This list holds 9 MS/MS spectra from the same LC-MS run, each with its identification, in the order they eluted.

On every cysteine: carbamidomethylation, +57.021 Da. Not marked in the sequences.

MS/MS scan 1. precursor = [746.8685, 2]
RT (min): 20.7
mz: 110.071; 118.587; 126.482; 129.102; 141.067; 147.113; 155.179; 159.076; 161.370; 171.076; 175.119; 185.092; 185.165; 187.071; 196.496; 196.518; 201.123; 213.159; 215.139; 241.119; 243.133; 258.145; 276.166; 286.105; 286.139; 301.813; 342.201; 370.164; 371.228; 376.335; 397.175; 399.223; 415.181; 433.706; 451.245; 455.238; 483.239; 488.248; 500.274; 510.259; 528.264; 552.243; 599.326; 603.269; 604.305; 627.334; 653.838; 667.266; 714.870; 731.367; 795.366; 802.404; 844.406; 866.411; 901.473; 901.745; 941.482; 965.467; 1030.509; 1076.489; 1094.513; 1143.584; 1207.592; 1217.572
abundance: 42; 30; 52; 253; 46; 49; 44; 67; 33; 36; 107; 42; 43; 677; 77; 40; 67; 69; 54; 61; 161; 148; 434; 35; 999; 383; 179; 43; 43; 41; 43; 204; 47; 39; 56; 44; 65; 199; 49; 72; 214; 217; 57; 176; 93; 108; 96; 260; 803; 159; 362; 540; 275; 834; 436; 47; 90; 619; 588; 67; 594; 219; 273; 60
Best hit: GEVLEVAKDM(ox)ETR [confident, 99%]
What each peak is: 159.076 is a2; 175.119 is y1; 185.165 is int(VL-CO); 187.071 is b2; 213.159 is int(VL); 215.139 is int(LE-CO); 243.133 is int(LE); 258.145 is a3; 276.166 is y2; 286.139 is b3; 342.201 is int(EVL); 371.228 is a4; 399.223 is b4; 433.706 is y7++; 483.239 is y8++; 488.248 is y4-CH4SO; 500.274 is a5; 510.259 is b5-H2O; 528.264 is b5; 552.243 is y4; 603.269 is y5-CH4SO; 604.305 is y10++; 627.334 is b6; 653.838 is y11++; 667.266 is y5; 714.870 is precursor-CH4SO++; 731.367 is y6-CH4SO; 795.366 is y6; 802.404 is y7-CH4SO; 866.411 is y7; 901.473 is y8-CH4SO; 965.467 is y8; 1030.509 is y9-CH4SO; 1094.513 is y9; 1207.592 is y10; 1217.572 is b11

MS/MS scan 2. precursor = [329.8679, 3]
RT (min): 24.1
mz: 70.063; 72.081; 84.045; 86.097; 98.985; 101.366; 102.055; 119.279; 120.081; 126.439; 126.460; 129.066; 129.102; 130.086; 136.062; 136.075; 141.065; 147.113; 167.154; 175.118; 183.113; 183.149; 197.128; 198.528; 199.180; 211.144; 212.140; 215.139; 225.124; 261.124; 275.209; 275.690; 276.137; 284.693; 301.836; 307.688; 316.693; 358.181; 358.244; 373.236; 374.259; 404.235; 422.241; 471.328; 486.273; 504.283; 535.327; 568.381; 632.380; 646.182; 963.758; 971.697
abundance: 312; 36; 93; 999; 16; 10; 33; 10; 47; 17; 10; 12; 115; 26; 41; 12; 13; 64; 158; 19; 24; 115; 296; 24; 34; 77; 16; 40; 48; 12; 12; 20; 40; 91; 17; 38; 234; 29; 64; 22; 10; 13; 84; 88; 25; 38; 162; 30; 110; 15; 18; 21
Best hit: ELLPLM(ox)KK [confident, 99%]
What each peak is: 84.045 is immonium E-H2O; 86.097 is immonium L/I; 102.055 is a1; 129.102 is y1-H2O; 130.086 is y1-NH3; 147.113 is y1; 183.149 is int(LP-CO); 211.144 is int(LP); 215.139 is a2; 225.124 is b2-H2O; 261.124 is int(LM(ox)); 275.209 is y2; 276.137 is int(M(ox)K); 284.693 is y5-CH4SO++; 316.693 is y5++; 358.181 is int(PLM(ox)); 358.244 is y3-CH4SO; 373.236 is y6++; 404.235 is y3-H2O; 422.241 is y3; 471.328 is y4-CH4SO; 486.273 is int(PLM(ox)K); 535.327 is y4; 568.381 is y5-CH4SO; 632.380 is y5

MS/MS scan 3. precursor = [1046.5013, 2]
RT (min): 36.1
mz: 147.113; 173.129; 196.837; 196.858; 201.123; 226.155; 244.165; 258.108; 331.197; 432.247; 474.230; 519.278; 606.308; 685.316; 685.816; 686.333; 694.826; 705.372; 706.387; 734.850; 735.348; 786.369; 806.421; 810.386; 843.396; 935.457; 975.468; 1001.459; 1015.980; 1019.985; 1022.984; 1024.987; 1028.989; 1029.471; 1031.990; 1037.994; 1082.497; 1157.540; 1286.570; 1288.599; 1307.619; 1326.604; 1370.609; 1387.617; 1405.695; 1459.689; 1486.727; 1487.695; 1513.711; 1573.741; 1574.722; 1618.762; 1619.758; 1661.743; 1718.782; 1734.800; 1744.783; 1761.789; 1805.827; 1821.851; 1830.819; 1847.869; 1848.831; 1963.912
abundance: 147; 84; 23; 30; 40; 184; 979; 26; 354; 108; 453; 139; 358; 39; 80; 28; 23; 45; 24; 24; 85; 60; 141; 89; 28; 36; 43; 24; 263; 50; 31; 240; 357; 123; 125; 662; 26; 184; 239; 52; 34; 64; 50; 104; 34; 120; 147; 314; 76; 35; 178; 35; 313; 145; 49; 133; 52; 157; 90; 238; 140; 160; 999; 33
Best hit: (ac)-TSSRPGGTGWQETVSSTSPK [confident, 99%]
What each peak is: 147.113 is y1; 173.129 is int(TV-CO); 201.123 is int(TV); 226.155 is y2-H2O; 244.165 is y2; 258.108 is int(QE); 331.197 is y3; 432.247 is y4; 474.230 is b4; 519.278 is y5; 606.308 is y6; 685.316 is b7; 705.372 is y7; 734.850 is b14-H2O++; 735.348 is b14-NH3++; 786.369 is b8; 806.421 is y8; 843.396 is b9; 935.457 is y9; 1029.471 is b10; 1037.994 is precursor-NH3++; 1157.540 is b11; 1286.570 is b12; 1288.599 is y12-H2O; 1370.609 is b13-NH3; 1387.617 is b13; 1573.741 is b15; 1618.762 is y16; 1744.783 is b17-NH3; 1761.789 is b17; 1830.819 is b18-H2O; 1848.831 is b18

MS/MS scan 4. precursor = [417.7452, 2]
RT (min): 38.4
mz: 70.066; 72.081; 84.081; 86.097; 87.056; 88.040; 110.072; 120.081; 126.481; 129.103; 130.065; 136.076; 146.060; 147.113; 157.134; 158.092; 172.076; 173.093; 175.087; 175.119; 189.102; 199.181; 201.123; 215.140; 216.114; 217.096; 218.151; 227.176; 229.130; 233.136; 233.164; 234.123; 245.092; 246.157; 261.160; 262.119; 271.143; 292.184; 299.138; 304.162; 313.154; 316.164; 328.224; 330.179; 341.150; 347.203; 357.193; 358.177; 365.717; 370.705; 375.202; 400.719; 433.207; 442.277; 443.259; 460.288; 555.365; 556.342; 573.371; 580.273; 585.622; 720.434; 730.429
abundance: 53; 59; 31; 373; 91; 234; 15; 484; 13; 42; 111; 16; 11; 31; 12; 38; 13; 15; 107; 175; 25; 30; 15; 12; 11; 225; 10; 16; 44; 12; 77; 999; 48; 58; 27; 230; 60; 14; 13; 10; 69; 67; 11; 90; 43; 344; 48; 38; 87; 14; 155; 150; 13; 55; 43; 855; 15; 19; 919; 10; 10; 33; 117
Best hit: NFLLTAR [confident, 99%]
What each peak is: 86.097 is immonium L/I; 87.056 is a1; 120.081 is immonium F; 158.092 is y1-NH3; 173.093 is int(TA); 175.119 is y1; 199.181 is int(LL-CO); 215.140 is int(LT); 227.176 is int(LL); 229.130 is y2-NH3; 233.164 is int(FL-CO); 234.123 is a2; 245.092 is b2-NH3; 246.157 is y2; 261.160 is int(FL); 262.119 is b2; 328.224 is int(LLT); 330.179 is y3-NH3; 347.203 is y3; 357.193 is b3-H2O; 358.177 is b3-NH3; 375.202 is b3; 442.277 is y4-H2O; 443.259 is y4-NH3; 460.288 is y4; 555.365 is y5-H2O; 556.342 is y5-NH3; 573.371 is y5; 720.434 is y6

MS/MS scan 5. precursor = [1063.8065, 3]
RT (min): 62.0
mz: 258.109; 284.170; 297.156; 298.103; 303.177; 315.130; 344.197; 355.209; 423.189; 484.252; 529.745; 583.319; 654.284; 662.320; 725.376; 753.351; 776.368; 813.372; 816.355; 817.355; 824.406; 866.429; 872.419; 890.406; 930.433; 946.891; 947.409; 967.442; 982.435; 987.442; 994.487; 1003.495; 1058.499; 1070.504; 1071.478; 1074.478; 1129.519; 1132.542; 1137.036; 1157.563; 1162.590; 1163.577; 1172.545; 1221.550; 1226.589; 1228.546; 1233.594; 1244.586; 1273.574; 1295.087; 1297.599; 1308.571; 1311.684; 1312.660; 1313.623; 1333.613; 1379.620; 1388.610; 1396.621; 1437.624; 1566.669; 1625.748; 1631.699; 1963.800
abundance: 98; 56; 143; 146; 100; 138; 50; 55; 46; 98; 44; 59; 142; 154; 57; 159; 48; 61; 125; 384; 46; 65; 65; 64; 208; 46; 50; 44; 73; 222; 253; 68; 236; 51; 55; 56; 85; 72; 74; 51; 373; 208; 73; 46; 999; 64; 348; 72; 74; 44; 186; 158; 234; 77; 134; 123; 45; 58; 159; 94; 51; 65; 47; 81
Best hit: SSTFIDGIHDVTDQDNM(ox)APAQLYSTM(ox)SGR [fairly confident, 90%]
What each peak is: 258.109 is b3-H2O; 423.189 is b4; 529.745 is y9++; 654.284 is y6; 753.351 is y7-CH4SO; 816.355 is b15++; 817.355 is y7; 866.429 is y8-CH4SO; 930.433 is y8; 946.891 is b17++; 982.435 is b18++; 994.487 is y9-CH4SO; 1058.499 is y9; 1129.519 is y10; 1172.545 is b11; 1226.589 is y11; 1273.574 is b12; 1297.599 is y12; 1388.610 is b13; 1631.699 is b15; 1963.800 is b18
Further peaks fit a co-eluting peptide: ANEPGTLQYHWSASTEDDKPVFIVQESYADM(ox)AAVEAHK, 4+, precursor 1063.50. Ions: 284.170 is y2; 315.130 is b3; 872.419 is y8; 987.442 is y9; 1221.550 is y11; 1308.571 is y12; 1437.624 is y13

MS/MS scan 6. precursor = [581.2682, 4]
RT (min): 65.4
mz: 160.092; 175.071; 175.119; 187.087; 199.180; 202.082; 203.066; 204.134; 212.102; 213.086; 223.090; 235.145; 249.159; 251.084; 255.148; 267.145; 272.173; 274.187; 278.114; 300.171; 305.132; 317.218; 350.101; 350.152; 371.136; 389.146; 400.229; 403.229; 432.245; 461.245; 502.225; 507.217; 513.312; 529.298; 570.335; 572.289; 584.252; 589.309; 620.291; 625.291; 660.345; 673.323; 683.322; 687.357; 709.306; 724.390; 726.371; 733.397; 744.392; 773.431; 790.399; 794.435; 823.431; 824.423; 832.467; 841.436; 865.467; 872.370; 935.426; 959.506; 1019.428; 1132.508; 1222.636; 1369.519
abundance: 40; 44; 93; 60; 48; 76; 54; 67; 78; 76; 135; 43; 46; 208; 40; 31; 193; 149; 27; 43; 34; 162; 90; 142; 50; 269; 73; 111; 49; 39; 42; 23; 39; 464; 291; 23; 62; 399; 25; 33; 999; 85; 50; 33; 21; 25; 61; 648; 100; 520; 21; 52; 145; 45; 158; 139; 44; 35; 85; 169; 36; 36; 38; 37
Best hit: SDM(ox)FAENAWHYIPGGTPDLGK [fairly confident, 90%]
What each peak is: 175.071 is a2; 203.066 is b2; 204.134 is y2; 317.218 is y3; 350.101 is b3; 432.245 is y4; 529.298 is y5; 687.357 is y7; 726.371 is y8-H2O; 744.392 is y8; 823.431 is y9-H2O; 824.423 is y9-NH3; 841.436 is y9

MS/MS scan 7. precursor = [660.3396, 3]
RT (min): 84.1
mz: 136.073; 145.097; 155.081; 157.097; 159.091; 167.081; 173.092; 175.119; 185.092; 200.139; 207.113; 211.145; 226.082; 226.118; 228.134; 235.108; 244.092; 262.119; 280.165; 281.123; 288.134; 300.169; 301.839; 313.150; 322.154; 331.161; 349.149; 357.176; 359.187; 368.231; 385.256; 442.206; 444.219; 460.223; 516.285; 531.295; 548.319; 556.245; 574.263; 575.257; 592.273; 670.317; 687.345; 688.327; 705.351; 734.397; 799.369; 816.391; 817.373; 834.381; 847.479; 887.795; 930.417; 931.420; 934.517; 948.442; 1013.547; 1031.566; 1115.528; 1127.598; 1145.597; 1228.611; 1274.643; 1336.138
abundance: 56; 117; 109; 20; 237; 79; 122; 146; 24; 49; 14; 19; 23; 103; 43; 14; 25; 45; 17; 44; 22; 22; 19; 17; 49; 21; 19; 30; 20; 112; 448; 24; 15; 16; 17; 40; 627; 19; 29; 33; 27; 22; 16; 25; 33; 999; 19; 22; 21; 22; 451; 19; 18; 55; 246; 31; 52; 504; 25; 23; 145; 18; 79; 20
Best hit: ATASFNLENPSLWYPIR [confident, 99%]
What each peak is: 136.073 is immonium Y; 145.097 is a2; 155.081 is b2-H2O; 157.097 is int(PS-CO); 159.091 is immonium W; 167.081 is int(PS-H2O); 173.092 is b2; 175.119 is y1; 185.092 is int(PS); 200.139 is int(NL-CO); 207.113 is int(SF-CO); 211.145 is int(PI); 226.082 is int(EN-H2O); 226.118 is b3-H2O; 228.134 is int(NL); 235.108 is int(SF); 244.092 is int(EN); 262.119 is int(FN); 300.169 is int(LW); 313.150 is b4-H2O; 331.161 is b4; 349.149 is int(SFN); 357.176 is int(NLE); 359.187 is y5-NH3++; 368.231 is y3-NH3; 385.256 is y3; 460.223 is b5-H2O; 516.285 is y8++; 531.295 is y4-NH3; 548.319 is y4; 574.263 is b6-H2O; 592.273 is b6; 687.345 is b7-H2O; 688.327 is b7-NH3; 705.351 is b7; 734.397 is y5; 816.391 is b8-H2O; 817.373 is b8-NH3; 847.479 is y6; 931.420 is b9-NH3; 934.517 is y7; 948.442 is b9; 1013.547 is y8-H2O; 1031.566 is y8; 1127.598 is y9-H2O; 1274.643 is y10

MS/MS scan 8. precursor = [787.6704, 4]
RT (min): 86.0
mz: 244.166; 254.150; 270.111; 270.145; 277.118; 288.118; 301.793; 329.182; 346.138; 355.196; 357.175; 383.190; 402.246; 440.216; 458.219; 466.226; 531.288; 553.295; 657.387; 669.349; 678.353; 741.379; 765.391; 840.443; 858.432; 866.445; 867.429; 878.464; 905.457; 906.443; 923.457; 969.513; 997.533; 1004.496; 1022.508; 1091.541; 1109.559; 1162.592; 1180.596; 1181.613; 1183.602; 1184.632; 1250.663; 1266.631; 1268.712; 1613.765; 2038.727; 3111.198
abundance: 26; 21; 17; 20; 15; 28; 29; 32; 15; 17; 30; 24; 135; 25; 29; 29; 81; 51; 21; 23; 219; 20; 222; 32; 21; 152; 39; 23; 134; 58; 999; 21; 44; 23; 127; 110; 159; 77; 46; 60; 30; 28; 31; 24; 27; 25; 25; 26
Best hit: GIGETITSVTGGLGKPVGETIASVGTSFEGAVR [fairly confident, 90%]
What each peak is: 254.150 is int(PVG); 277.118 is int(FE); 288.118 is int(GET); 329.182 is a4; 357.175 is b4; 383.190 is int(PVGE); 402.246 is y4; 440.216 is b5-H2O; 458.219 is b5; 531.288 is y5; 553.295 is b6-H2O; 678.353 is y6; 741.379 is b8-H2O; 765.391 is y7; 840.443 is y17++; 866.445 is y8; 905.457 is y9-H2O; 906.443 is y9-NH3; 923.457 is y9; 1004.496 is y10-H2O; 1022.508 is y10; 1091.541 is y11-H2O; 1109.559 is y11; 1162.592 is y12-H2O; 1180.596 is y12

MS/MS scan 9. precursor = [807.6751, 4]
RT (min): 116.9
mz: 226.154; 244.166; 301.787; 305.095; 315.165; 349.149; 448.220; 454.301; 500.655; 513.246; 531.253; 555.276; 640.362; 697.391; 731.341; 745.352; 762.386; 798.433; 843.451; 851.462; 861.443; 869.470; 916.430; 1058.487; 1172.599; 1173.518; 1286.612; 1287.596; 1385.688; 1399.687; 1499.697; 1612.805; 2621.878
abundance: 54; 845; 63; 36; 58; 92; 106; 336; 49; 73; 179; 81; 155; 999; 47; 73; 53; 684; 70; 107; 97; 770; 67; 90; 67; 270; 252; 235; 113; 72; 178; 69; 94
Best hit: TVNSFVNVIDFFQQHIAADLVATGGEPIPK [fairly confident, 90%]
What each peak is: 226.154 is y2-H2O; 244.166 is y2; 315.165 is b3; 349.149 is int(NSF); 448.220 is int(VNSF); 454.301 is y4; 531.253 is b5-H2O; 640.362 is y6; 697.391 is y7; 745.352 is b7-NH3; 762.386 is b7; 798.433 is y8; 851.462 is y9-H2O; 861.443 is b8; 869.470 is y9

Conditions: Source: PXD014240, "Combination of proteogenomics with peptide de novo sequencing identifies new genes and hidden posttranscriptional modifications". Source species: Sordaria macrospora. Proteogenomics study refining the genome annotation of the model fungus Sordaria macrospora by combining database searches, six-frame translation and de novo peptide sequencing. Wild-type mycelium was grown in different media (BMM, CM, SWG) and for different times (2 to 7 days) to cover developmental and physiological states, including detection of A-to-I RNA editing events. Experimental condition: strain: R19027 (wild type); genotype: wild type; genome: PRJNA391581; material: mycelium; time: 7 days; medium: BMM liquid medium; method: trypsin digestion, pH 8. enzyme=trypsin.